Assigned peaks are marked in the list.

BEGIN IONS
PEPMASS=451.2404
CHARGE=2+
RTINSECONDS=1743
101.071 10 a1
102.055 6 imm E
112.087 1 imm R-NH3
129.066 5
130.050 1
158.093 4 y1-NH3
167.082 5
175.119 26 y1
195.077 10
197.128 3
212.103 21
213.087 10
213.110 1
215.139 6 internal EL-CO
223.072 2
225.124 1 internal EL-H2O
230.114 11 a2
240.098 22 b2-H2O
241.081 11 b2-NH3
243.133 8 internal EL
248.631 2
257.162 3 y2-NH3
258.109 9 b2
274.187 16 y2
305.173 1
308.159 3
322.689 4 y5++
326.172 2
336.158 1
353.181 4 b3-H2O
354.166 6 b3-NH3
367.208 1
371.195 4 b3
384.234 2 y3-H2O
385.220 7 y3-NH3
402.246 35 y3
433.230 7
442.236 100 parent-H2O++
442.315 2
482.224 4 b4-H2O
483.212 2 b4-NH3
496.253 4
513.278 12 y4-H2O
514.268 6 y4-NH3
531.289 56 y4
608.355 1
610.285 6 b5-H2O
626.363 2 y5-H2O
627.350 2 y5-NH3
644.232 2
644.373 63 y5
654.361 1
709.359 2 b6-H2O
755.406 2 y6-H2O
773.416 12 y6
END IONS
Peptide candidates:
- QELEQVR, probability 99%
Chemical formula: C37H64N12O14
Calculated mass: 900.4665 Da
Share of listed intensity explained: 84%
Bonds covered: 6 of 6
Protein match: Uncharacterized protein (RvY_04649, A0A1D1V298)
Position in protein: 427-433
Organism: Ramazzottius varieornatus
Precursor neutral mass: 900.466 Da
Order not fixed by the main ion series: none

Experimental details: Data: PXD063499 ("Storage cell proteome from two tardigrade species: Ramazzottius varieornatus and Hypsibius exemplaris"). The study's record names Ramazzottius varieornatus and Hypsibius exemplaris. Proteins were subjected to digestion with trypsin. Spectra were recorded on Orbitrap Exploris 480 using HCD fragmentation.